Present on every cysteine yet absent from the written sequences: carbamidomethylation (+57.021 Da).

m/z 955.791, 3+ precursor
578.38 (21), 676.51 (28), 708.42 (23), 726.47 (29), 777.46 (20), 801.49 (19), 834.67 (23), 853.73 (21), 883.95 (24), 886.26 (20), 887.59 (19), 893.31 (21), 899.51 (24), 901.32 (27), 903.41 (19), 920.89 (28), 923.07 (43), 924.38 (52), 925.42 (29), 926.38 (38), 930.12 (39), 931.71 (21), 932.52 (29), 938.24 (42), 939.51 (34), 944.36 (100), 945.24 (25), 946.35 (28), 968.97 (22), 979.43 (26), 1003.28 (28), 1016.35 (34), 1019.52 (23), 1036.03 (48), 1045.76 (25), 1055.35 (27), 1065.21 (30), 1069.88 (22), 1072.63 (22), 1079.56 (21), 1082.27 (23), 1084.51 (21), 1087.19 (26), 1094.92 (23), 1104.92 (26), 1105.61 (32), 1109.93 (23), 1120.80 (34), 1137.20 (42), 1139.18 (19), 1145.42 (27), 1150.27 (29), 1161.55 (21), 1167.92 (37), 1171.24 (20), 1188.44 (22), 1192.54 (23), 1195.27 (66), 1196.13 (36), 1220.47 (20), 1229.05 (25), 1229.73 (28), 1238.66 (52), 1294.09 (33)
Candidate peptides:
1. TSLENITSETMKDWGTFFTVVSESR (90%)
Modifications: none
Calculated monoisotopic mass: 2864.3538 Da
Intensity explained: 14%
Backbone bonds with an ion: 8 of 24
Protein match: Proteasome activator complex subunit 4 (CGI_10028647, K1R5B4)
Position in protein: 1394-1418
Measured neutral mass: 2864.351 Da
Order not shown by the fragments: T1-I6, T7-E9, T10-D13, G15-F17, V21-R25
Matched peaks:
- y6, 676.51
- y12++, 708.42
- y7, 777.46
- y8, 924.38
- y8 isotope, 925.42
- y16++, 946.35
- y19++, 1104.92
- b20++, 1145.42
- y11, 1229.73

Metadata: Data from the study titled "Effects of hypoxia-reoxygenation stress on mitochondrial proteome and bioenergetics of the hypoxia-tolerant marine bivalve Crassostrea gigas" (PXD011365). The analysed material came from Magallana gigas. Digestion: trypsin. Fragment m/z values are accurate only to about 0.5.